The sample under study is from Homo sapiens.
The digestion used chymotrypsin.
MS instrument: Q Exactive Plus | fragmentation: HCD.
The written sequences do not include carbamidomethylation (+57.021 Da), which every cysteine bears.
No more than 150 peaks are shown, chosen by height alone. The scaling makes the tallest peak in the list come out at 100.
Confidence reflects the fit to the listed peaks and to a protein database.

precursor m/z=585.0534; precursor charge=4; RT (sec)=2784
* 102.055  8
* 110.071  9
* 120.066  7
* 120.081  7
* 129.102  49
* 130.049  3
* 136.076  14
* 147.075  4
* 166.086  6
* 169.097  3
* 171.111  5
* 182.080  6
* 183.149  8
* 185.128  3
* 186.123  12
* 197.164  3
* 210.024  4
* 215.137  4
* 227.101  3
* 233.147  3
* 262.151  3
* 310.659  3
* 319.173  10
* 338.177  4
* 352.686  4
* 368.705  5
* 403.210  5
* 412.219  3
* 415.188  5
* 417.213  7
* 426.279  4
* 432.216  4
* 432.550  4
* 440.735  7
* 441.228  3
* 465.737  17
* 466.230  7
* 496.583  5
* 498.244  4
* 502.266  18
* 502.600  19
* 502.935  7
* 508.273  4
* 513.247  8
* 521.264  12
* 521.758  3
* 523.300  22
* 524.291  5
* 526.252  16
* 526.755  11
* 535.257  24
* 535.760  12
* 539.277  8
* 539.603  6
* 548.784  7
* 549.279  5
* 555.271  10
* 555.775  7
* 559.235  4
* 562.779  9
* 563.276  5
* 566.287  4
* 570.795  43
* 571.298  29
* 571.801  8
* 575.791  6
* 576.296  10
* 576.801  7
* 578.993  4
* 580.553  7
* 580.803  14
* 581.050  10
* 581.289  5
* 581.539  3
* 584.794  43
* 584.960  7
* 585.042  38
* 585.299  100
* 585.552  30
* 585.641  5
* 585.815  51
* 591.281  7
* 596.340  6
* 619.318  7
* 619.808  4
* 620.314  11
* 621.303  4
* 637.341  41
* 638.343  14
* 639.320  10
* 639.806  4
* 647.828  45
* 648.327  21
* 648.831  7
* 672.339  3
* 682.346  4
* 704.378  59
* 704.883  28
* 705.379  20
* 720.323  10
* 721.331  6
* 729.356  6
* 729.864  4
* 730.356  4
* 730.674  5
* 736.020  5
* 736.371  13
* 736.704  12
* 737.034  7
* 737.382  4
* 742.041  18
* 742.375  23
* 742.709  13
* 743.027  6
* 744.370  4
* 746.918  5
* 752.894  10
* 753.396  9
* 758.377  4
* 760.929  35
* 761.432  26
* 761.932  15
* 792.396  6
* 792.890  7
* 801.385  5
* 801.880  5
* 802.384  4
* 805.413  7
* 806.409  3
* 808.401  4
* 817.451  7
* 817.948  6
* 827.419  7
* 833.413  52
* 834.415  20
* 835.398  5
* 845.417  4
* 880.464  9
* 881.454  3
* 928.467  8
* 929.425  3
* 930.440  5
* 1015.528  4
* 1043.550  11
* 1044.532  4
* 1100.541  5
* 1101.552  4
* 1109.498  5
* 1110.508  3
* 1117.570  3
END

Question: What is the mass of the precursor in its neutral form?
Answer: 2336.184 Da; that is (m/z − 1.00728) times 4.

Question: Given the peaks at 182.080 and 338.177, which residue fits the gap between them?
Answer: The step is 156.097; arginine (R) has residue mass 156.101 and matches it.

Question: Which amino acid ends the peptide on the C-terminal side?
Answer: Tyrosine, symbol Y.

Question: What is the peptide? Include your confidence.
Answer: IGVRYDEPLGKNDGSVNGKRY, confident

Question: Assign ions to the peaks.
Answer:
704.378: b6
833.413: b7
647.828: y12^2
637.341: y5
742.375: y20^3 M+1
523.300: y4
648.327: y12^2 M+1
834.415: b7 M+1
705.379: b6 M+1
502.600: y14^3 M+1
742.041: y20^3
502.266: y14^3
465.737: b8^2
580.803: precursor-NH3^4
136.076: Y immonium
638.343: y5 M+1
742.709: y20^3 M+2
186.123: internal GK
1043.550: b9
620.314: y5-NH3
752.894: y14^2
555.271: y10^2
581.050: precursor-NH3^4 M+1
639.320: y12-NH3^2
319.173: y5^2
753.396: y14^2 M+1
880.464: y8
102.055: E immonium
417.213: b7^2
648.831: y12^2 M+2
555.775: y10^2 M+1
805.413: a7
440.735: y8^2
580.553: precursor-H2O^4
502.935: y14^3 M+2
619.318: y11^2
792.396: b15-H2O^2
182.080: y1
171.111: b2
368.705: y6^2
801.385: b15^2
801.880: b15^2 M+1
432.216: y12^3
802.384: b15^2 M+2
744.370: y14-NH3^2
352.686: b6^2
338.177: y2
498.244: y9^2
432.550: y12^3 M+1
426.279: b4
808.401: y15-H2O^2
412.219: y7^2
310.659: y5-NH3^2
262.151: y4^2
227.101: internal EP
806.409: a7 M+1

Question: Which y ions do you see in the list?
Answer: y1, y2, y4, y5, y6, y7, y8, y9, y10, y11, y12, y14 and y20.

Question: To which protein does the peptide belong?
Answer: Tubulin-folding cofactor B (TBCB, Q99426), residues 193 to 213.